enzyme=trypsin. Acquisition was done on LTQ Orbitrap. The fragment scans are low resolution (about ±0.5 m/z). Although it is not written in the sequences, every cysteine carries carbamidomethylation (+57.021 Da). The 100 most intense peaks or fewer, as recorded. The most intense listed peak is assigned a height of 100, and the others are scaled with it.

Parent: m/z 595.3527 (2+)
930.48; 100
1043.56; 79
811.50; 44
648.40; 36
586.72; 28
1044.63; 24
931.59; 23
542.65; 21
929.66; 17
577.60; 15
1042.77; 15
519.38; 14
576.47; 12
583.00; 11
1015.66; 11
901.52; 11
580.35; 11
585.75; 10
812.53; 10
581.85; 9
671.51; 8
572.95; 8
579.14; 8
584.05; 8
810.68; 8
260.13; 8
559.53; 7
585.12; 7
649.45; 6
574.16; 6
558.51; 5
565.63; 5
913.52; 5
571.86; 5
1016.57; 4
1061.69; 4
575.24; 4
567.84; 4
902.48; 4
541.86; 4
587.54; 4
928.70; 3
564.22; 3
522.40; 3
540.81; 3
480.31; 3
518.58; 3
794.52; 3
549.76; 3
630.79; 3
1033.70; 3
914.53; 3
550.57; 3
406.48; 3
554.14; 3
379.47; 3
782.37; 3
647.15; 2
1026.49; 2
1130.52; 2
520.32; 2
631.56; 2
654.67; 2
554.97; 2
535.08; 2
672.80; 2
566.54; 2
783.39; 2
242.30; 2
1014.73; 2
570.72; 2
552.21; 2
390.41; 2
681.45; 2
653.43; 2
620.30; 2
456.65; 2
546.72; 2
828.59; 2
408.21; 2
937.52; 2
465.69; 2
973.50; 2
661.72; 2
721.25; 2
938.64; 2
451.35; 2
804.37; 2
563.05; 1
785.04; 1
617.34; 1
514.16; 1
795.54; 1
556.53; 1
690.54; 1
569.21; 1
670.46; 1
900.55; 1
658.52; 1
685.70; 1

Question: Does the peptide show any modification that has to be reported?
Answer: Yes, the peptide has a heavy SILAC label on R1 and a heavy SILAC label on K9.

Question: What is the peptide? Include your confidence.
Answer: R[+6.0201]LNEEYLIK[+6.0201]
Confidence: near certain

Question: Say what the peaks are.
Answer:
  379.47 y_3
  671.51 y_5
  519.38 b_4
  648.40 b_5
  811.50 b_6
  794.52 b_6-NH3
  586.72 parent-H2O 2+
  520.32 b_4 13C
  649.45 b_5 13C
  795.54 b_6-NH3 13C
  812.53 b_6 13C

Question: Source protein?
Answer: Acetyl-CoA carboxylase (ACC1, Q00955), residues 2129 to 2137.

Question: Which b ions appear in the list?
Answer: b4, b5 and b6.

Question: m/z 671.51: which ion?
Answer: m/z 671.51 is identified as y_5, representing the last 5 residues (EYLIK), charge 1+.